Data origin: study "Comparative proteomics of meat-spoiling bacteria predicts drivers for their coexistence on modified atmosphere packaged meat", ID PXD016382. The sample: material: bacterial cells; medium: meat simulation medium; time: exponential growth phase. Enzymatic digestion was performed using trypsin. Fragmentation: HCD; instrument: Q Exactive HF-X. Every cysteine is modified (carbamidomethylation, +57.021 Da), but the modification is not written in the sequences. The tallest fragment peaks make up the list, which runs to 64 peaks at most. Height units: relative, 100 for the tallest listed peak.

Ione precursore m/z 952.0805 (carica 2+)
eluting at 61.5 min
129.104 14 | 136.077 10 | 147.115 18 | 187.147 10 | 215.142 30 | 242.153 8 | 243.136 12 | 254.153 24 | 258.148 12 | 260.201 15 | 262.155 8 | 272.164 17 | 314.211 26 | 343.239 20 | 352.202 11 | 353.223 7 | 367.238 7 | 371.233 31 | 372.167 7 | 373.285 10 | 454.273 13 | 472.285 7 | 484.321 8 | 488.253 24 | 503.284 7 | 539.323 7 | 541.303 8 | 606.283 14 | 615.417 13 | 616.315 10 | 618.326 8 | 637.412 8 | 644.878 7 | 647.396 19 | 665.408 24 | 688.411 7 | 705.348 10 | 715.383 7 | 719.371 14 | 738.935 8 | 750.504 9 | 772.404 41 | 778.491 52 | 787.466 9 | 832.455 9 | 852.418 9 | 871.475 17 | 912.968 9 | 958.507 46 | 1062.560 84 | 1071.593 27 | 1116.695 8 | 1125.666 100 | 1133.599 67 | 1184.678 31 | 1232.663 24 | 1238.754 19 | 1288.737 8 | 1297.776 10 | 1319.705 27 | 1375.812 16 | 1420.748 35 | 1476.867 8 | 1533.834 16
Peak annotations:
147.115,y1
260.201,y2
373.285,y3
615.417,y5
787.466,y7
1125.666,y10
1238.754,y11
1375.812,y12
688.411,y12²⁺
1476.867,y13
738.935,y13²⁺
215.142,b2
314.211,b3
665.408,b6
778.491,b7
1116.695,b10
1288.737,b12
644.878,b12²⁺
129.104,y1-H2O
484.321,y4-H2O
647.396,b6-H2O
187.147,a2
637.412,a6
352.202,int(LTH)
Sequence: TLVLTHLPQIGDLELLK (0.99)
Calculated mass: 1902.1190 Da
Error: +14.4 ppm
Share of listed intensity explained: 37%
Protein's organism: Carnobacterium maltaromaticum
Precursor neutral mass: 1902.146 Da